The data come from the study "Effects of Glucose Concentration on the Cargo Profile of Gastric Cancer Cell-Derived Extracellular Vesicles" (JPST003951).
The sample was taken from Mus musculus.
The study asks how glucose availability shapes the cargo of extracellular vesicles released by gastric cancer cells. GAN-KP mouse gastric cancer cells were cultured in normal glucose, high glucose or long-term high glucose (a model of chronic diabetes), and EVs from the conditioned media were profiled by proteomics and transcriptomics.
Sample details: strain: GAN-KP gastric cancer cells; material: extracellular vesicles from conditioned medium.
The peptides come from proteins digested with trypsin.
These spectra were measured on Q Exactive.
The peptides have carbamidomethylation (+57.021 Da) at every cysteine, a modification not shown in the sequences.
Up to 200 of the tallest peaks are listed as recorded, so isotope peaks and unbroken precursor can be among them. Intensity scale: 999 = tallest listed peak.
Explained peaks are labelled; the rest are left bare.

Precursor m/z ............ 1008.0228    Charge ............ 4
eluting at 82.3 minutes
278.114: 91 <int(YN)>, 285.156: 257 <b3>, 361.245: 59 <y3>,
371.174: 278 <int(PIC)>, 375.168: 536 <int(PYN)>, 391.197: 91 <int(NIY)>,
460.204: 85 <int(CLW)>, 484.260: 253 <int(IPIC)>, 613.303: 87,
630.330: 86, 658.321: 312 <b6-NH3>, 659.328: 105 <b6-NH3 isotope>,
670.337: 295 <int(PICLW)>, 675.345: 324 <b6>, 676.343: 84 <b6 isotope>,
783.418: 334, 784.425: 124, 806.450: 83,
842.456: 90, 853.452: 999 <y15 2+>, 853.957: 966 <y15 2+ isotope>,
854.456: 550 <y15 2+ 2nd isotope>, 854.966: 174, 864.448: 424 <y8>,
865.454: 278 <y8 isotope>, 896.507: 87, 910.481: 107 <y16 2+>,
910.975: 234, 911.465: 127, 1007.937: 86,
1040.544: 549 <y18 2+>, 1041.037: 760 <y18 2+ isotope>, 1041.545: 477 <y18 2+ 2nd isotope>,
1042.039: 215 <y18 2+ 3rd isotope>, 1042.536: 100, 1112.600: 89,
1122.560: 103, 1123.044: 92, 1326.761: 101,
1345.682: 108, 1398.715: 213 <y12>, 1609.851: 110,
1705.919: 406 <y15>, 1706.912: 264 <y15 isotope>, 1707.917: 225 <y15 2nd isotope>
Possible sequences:
1. GNIYNIPICLWLLDTYPYNPPICFVKPTSSMTIK | 0.60